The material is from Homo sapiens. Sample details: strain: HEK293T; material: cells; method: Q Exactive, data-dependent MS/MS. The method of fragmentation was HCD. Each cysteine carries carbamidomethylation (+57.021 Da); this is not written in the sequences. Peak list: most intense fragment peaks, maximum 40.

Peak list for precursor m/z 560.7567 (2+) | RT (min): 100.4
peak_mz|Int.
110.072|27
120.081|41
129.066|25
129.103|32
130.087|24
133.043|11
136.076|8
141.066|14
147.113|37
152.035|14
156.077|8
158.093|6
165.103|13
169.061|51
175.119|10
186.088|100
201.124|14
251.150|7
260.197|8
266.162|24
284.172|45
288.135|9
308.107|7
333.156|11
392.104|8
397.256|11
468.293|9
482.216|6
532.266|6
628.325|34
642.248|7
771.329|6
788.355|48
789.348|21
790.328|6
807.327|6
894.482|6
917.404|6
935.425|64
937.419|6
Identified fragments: 147.113 is y1+, 284.172 is y2+, 397.256 is y3+, 468.293 is y4+, 628.325 is y5+, 788.355 is y6+, 935.425 is y7+, 186.088 is b2+, 333.156 is b3+, 129.103 is y1-H2O+, 130.087 is y1-NH3+, 266.162 is y2-H2O+, 771.329 is y6-NH3+, 169.061 is b2-NH3+, 158.093 is a2+, 251.150 is LH internal, 308.107 is FC internal, 392.104 is CCA internal, 482.216 is CALH internal, 110.072 is Imm-H, 120.081 is Imm-F, 133.043 is Imm-C(cam)
Top candidate: GQFCCALHK
Match confidence: 99%
Modifications: only the fixed ones
Chemical formula: C47H73N15O13S2
Precursor error: +3.1 ppm
Explained intensity: 77%
Cleavages seen: 7 of 8